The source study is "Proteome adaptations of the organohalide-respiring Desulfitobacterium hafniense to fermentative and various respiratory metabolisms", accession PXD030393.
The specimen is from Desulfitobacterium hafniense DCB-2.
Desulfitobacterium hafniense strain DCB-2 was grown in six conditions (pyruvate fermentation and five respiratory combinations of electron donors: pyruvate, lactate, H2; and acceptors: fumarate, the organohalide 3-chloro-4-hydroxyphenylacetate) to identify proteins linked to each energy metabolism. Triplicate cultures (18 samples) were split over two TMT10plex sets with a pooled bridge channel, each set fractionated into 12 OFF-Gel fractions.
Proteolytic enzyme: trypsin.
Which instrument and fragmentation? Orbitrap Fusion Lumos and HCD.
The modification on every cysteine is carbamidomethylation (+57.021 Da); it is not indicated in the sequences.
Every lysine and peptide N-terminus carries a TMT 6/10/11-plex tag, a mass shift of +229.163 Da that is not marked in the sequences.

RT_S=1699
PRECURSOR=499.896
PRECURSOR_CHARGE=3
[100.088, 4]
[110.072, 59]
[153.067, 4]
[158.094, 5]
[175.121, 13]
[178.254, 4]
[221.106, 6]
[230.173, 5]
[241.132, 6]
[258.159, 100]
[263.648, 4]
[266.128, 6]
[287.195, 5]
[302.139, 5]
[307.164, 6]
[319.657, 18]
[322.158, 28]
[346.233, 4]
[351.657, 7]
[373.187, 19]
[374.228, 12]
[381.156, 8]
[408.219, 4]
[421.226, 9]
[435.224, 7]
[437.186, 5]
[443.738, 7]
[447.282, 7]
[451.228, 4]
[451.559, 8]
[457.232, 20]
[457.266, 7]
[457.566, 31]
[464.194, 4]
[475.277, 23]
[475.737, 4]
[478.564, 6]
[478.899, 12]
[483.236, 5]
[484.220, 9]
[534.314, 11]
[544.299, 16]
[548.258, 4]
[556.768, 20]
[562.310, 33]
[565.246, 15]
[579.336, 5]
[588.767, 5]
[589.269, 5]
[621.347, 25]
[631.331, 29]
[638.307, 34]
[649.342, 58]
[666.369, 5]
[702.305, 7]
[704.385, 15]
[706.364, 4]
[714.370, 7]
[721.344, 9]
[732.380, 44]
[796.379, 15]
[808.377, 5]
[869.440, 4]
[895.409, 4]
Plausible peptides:
#1 GSTSSM[Oxidation]HQDM[Oxidation]R (secure, 99%)
Molecular formula: C54[13C]4H97N18[15N]O23S2; From protein: 2-dehydropantoate 2-reductase (Dhaf_0294, B8G0U3); Location: 253-263; Species: Desulfitobacterium hafniense; Observed mass: 1496.666 Da; Residues whose order the peaks leave open: none
Assigned peaks:
mz,ion
110.072,immonium H
153.067,y2-NH3²⁺
158.094,y1-NH3
175.121,y1
230.173,tag ion
258.159,y2-CH4SO
266.128,internal HQ
287.195,b1
319.657,y5-CH4SO²⁺
322.158,y2
346.233,a2
351.657,y5²⁺
373.187,y3-CH4SO
374.228,b2
381.156,internal HQD
437.186,y3
447.282,a3
457.266,b3-H2O
475.277,b3
478.564,precursor-CH4SO³⁺
534.314,a4
544.299,b4-H2O
562.310,b4
565.246,y4
588.767,b9²⁺
589.269,b9²⁺ iso1
621.347,a5
631.331,b5-H2O
638.307,y5-CH4SO
649.342,b5
702.305,y5
732.380,b6-CH4SO
796.379,b6
869.440,b7-CH4SO